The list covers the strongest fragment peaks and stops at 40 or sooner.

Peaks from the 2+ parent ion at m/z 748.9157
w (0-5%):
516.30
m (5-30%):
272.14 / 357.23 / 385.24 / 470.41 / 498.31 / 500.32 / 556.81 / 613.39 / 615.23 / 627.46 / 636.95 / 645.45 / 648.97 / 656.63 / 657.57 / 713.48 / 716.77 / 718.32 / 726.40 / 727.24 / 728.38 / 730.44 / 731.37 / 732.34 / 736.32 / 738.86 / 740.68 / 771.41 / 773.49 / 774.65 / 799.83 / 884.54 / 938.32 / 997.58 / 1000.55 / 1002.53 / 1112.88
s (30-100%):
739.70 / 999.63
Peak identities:
ion	m/z
y(4)	516.30
y(5)	645.45
y(6)	774.65
y(8)	999.63
y(8)++	500.32
y(11)++	648.97
y(12)++	713.48
y(5)-H2O	627.46
y(7)-H2O	884.54
a(4)	357.23
a(5)	470.41
b(3) or y(2)	272.14
b(4) or y(3)	385.24
y(9)++ or b(10)++	556.81
y(9) or b(10)	1112.88
parent-H2O++	739.70
y(8) M+1	1000.55
Top candidate: AEAILPKEEMIPR [high]
Matched intensity: 62%
Backbone bonds with an ion: 6 of 12
Protein: Transcription termination/antitermination protein NusA (nusA, A0A1E7YJS0)
Organism: Acidithiobacillus caldus
Stretches of unproven order: A3-L5, P6-K7, M10-R13

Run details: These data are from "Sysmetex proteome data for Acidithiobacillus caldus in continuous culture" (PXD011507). Sample origin: Acidithiobacillus caldus. Sample conditions: strain: DSM 8584; genome: GCF_000175575.2; setting: axenic continuous culture, 38 °C; medium: Mackintosh basal salt medium with 5 mM potassium tetrathionate, pH 2.0. Cleaved with trypsin. Recorded with CID fragmentation (instrument: LTQ Orbitrap Elite). MS2 resolution: low (0.5 m/z tolerance).